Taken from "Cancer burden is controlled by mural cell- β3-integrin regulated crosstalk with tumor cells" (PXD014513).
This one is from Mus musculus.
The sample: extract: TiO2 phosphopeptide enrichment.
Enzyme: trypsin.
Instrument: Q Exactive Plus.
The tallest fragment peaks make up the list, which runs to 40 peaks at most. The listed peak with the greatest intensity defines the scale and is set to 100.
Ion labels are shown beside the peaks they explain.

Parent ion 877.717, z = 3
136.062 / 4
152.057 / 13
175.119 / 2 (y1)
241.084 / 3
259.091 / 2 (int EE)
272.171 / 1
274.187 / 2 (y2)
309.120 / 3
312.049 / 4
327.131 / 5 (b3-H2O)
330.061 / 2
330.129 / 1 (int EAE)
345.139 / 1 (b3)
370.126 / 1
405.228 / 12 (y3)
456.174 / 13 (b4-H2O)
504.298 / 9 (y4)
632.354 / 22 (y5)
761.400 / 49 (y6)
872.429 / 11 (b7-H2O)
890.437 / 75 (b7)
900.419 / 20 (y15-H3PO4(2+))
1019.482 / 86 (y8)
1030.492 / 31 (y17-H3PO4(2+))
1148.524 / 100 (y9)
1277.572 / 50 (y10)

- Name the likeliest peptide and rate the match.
  ESQEFLRS[+79.9663]PEAEEEEEQVMVR
Probability correct: 99%